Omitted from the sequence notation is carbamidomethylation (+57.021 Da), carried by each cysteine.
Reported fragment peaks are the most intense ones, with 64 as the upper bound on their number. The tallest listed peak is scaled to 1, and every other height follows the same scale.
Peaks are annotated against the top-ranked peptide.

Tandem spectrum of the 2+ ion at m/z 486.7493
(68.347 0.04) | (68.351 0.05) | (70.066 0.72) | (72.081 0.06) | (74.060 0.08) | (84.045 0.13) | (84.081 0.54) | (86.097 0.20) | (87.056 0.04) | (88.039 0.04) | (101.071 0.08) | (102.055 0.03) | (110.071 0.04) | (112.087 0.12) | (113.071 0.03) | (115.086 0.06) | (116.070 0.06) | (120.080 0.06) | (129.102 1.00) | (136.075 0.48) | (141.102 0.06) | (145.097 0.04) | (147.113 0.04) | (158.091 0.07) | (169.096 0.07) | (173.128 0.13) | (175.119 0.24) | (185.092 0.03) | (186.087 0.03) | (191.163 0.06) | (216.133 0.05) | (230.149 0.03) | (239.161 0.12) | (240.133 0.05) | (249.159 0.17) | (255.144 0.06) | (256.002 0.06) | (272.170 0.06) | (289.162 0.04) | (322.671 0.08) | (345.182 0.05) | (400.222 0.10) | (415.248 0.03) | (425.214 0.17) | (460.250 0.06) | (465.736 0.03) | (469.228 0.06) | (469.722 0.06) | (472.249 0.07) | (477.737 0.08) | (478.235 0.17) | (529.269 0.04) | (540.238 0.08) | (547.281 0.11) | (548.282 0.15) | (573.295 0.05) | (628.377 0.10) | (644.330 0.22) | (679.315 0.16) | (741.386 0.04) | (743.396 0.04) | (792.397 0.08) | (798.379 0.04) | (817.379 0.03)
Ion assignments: 86.097 is imm(L/I); 88.039 is imm(D); 112.087 is imm(R-NH3); 136.075 is imm(Y); 158.091 is y1-NH3; 175.119 is y1; 249.159 is a2; 415.248 is b3-H2O; 425.214 is y3; 477.737 is precursor-H2O++; 478.235 is precursor-NH3++; 540.238 is y4; 548.282 is b4; 679.315 is y5-NH3; 792.397 is y6-NH3; 798.379 is b6
Peptide call: YLRDYSR
Probability correct: 0.90
Competing matches: n/a
Modified residues: none; Elemental formula: C43H65N13O13; Theoretical neutral mass: 971.4825 Da; Precursor error: +1.6 ppm; Explained intensity: 31%; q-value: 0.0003; Observed mass: 971.484 Da

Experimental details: Organisms in this study: Homo sapiens and Mus musculus. Digestion was done with trypsin. Mass spectrometer: Q Exactive.